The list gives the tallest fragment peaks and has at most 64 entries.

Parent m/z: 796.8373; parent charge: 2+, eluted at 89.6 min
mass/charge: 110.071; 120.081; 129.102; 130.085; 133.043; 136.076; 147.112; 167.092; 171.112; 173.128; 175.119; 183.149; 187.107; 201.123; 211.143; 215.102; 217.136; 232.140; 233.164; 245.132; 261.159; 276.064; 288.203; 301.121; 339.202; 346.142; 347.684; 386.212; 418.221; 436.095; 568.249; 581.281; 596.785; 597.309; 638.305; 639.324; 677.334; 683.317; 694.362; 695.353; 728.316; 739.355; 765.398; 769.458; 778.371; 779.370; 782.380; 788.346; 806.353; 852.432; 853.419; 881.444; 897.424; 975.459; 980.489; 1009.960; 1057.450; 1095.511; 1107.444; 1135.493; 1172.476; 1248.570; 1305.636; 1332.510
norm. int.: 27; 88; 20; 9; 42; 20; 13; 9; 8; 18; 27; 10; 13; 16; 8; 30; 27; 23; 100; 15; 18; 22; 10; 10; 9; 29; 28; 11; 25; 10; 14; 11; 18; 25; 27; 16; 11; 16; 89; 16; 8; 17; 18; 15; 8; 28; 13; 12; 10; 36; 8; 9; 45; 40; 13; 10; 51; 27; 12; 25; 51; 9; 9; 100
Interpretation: FIC(+57.02)DC(+57.02)TGTGYWGR
Match confidence: confident
Theoretical neutral mass: 1591.6548 Da
Error: +3.3 ppm
Neutral mass: 1591.660 Da
Order not shown by the fragments: F1-I2, T6-G7
Matched peaks: 233.164 = a2, 1332.510 = y11, 120.081 = immonium F, 1057.450 = y9, 1172.476 = y10, 897.424 = y8, 133.043 = immonium C(cam), 638.305 = y5, 175.119 = y1, 418.221 = y3, 232.140 = y2, 276.064 = int C(+57.02)D, 136.076 = immonium Y, 261.159 = b2, 739.355 = y6, 581.281 = y4, 436.095 = int C(+57.02)DC(+57.02), 778.371 = y7-18
Probable second peptide in the scan: DVMIC(+57.02)PDTSLEDAK, charge 2, m/z 797.36; its peaks: 147.112 = y1, 215.102 = b2, 346.142 = b3, 975.459 = y9, 1135.493 = y10, 1248.570 = y11

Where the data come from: Organism: Mus musculus. Digestion enzyme: trypsin. The instrument was Q Exactive Plus, and the fragmentation method was HCD.